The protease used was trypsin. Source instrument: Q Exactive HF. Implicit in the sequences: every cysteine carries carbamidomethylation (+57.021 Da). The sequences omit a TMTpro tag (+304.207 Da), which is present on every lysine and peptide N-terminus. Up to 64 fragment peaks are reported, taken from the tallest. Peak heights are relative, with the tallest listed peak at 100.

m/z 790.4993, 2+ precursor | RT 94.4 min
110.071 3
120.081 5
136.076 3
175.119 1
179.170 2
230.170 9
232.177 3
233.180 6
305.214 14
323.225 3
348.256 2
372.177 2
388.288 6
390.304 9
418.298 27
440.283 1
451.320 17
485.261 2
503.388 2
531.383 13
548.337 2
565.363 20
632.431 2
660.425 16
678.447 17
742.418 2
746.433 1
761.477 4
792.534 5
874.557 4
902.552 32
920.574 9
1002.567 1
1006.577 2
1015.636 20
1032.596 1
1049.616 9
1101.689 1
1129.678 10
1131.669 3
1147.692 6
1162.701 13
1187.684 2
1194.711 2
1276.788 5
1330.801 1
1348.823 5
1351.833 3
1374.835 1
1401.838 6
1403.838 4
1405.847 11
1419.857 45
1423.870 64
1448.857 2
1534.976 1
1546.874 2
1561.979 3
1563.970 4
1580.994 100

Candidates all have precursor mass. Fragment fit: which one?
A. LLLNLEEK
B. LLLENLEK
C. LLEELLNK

Answer: C

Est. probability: 99%
Peak labels: 305.214 = tag ion; 372.177 = int. LEE; 390.304 = a1; 418.298 = b1; 451.320 = y1; 485.261 = int. LEEL; 503.388 = a2; 531.383 = b2; 548.337 = y2-NH3; 565.363 = y2; 632.431 = a3; 660.425 = b3; 678.447 = y3; 874.557 = a5; 902.552 = b5; 920.574 = y5; 1015.636 = b6; 1032.596 = y6-NH3; 1049.616 = y6; 1101.689 = a7; 1129.678 = b7; 1162.701 = y7